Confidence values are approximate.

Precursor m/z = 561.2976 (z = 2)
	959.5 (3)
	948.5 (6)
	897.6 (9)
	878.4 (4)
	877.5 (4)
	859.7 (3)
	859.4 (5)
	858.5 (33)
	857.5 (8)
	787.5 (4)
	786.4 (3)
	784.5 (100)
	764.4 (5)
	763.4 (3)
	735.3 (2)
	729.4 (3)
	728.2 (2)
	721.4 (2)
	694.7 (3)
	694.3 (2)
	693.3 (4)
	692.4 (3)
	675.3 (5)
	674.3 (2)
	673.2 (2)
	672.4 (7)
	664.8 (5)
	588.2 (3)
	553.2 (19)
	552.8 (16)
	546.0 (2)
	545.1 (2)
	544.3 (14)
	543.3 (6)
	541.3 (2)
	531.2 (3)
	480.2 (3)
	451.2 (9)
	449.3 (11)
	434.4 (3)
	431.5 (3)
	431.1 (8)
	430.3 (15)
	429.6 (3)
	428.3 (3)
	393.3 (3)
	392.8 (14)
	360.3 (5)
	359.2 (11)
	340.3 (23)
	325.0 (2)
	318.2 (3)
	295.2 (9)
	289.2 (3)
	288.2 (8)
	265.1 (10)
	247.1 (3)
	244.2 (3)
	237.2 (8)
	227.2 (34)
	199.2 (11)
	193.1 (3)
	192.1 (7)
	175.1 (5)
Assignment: YTADQLAAIR - very strong
PTMs: none
Elemental formula: C49H80N14O16
Monoisotopic mass: 1120.5877 Da
Protein match: 3-hydroxyisobutyryl-coenzyme A hydrolase (AB1Y20_014266, A0AB34IGK3)
Location: 494-503
Observed mass: 1120.581 Da
Peak assignments: 175.1: y1+, 237.2: a2+, 247.1: b2-H2O+, 265.1: b2+, 288.2: y2+, 318.2: b3-H2O+, 359.2: y3+, 430.3: y4+, 451.2: b4+, 543.3: y5+, 675.3: b6-NH3+, 692.4: b6+, 763.4: b7+, 786.4: y7+, 857.5: y8+

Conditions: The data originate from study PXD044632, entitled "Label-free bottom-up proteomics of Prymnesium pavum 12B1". Source species: Prymnesium parvum. Sample conditions: strain: 12B1; material: lyophilized cell pellet; extract: tryptic peptides (urea/SDS lysate). The protease here was trypsin. Fragment spectra were generated by CID and measured on Orbitrap Fusion. Fragments were measured at unit resolution, so match them within 0.5 m/z.